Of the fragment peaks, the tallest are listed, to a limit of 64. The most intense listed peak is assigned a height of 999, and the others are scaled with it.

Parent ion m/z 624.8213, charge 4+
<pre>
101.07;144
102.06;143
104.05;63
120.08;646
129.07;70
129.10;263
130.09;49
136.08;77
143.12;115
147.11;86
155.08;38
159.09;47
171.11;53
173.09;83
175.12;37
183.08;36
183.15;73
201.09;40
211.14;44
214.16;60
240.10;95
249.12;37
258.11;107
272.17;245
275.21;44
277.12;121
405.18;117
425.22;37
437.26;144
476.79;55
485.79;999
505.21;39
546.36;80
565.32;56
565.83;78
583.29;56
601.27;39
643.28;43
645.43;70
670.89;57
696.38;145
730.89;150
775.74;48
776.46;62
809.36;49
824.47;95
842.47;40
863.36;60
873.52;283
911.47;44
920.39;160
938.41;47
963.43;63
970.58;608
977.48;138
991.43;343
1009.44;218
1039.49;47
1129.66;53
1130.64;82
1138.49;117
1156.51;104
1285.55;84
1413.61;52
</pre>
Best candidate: EAFDRFDGAFEQIPPMVSAIKK (99%)
Intensity explained: 76%
Bonds covered: 12 of 21
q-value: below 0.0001
Organism: Akkermansia muciniphila
Annotated peaks:
ion	m/z
immonium Q	101.07
a1	102.06
immonium M	104.05
immonium F	120.08
int. GA	129.07
y1-H2O	129.10
y1-NH3	130.09
y1	147.11
a2	173.09
b2-H2O	183.08
int. IP-CO	183.15
b2	201.09
int. IP	211.14
int. EQ-H2O	240.10
int. FE-CO	249.12
int. EQ	258.11
y2	275.21
int. FE	277.12
int. FEQ	405.18
int. PPMV	425.22
y8^2	437.26
y9-H2O^2	476.79
y9^2	485.79
y5	546.36
int. PPMVSA	583.29
b5-H2O	601.27
b11^2	643.28
y6	645.43
y12^2	670.89
y7	776.46
b7-H2O	863.36
y8	873.52
b8-H2O	920.39
y9	970.58
b9-H2O	991.43
b9	1009.44
b10-H2O	1138.49
b10	1156.51
b11	1285.55
b12	1413.61

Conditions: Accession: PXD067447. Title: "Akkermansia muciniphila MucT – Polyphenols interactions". The sample was prepared from Akkermansia muciniphila ATCC BAA-835. Sample details: strain: MucT (ATCC BAA-835); material: cells; medium: basal medium; treatment: vehicle control; time: 21 h. Protease for the digest: trypsin. MS2 spectra: HCD, acquired on Orbitrap Exploris 480.